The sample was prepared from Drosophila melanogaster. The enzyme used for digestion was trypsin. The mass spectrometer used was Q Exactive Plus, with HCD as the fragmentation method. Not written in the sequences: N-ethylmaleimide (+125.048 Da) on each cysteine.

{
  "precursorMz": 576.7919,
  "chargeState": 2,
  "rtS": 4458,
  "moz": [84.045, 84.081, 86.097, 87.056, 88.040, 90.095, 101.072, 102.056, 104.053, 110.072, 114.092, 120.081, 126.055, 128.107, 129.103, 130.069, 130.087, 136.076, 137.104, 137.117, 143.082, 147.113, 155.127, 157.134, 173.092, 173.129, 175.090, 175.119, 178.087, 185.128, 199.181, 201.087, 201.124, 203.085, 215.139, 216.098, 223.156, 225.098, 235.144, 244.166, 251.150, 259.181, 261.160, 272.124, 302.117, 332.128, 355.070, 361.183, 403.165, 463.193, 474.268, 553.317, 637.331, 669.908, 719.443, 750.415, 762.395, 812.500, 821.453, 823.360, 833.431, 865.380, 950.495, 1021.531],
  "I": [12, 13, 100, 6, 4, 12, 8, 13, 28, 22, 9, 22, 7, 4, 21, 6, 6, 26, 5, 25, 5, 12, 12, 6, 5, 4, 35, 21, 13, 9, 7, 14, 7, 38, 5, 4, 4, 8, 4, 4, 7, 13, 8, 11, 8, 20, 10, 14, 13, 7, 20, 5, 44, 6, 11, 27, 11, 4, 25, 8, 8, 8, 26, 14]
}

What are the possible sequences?
MAEALYIADR
Est. probability: 99%
Also possible: none close

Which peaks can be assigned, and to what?
imm. E-H2O 84.045, imm. L/I 86.097, imm. D 88.040, imm. E 102.056, imm. M 104.053, imm. Y 136.076, internal AL-CO 157.134, internal AE-CO 173.092, a2 175.090, y1 175.119, internal AL 185.128, internal AE 201.087, b2 203.085, internal AEA 272.124, b3 332.128, y3 361.183, b4 403.165, y4 474.268, y5 637.331, y6 750.415, y7 821.453, y8 950.495, y9 1021.531

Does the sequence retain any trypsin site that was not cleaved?
Zero missed sites.

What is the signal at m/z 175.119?
That's y1 at m/z 175.119, in other words the last residue (R), charge 1+.

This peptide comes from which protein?
Puff-specific protein Bx42 (Bx42, P39736), residues 290 to 299.